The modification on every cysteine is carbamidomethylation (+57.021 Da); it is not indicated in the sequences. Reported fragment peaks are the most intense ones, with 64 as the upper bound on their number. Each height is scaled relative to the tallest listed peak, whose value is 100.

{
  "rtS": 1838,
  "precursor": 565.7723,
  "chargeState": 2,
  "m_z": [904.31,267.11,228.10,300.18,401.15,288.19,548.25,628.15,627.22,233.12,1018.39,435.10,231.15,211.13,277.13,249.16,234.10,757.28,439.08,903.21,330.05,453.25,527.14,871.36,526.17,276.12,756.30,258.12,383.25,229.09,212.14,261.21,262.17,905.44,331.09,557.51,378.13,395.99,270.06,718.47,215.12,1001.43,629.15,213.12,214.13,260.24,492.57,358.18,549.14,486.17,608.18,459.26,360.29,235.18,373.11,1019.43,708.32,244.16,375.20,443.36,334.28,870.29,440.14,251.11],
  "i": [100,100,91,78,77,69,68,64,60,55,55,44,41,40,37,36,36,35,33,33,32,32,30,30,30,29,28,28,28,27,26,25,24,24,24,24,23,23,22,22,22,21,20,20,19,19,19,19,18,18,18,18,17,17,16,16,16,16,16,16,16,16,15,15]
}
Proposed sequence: LNFETSYEK
Reliability: 99%
Modifications: none
Molecular formula: C51H75N11O18
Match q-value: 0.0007
Order not shown by the fragments: L1-N2, E8-K9
Identified fragments: b2 228.10, y2-H2O 258.12, y2 276.12, b3-NH3 358.18, b3 375.20, y3 439.08, b4-H2O 486.17, y4 526.17, y5 627.22, y6 756.30, y7 903.21

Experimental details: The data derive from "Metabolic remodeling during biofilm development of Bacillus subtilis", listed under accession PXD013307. Sample species: Bacillus subtilis subsp. subtilis NCIB 3610 = ATCC 6051 = DSM 10. Cleaved with trypsin. Fragmented using HCD. Expect fragment mass errors of up to 0.5 m/z.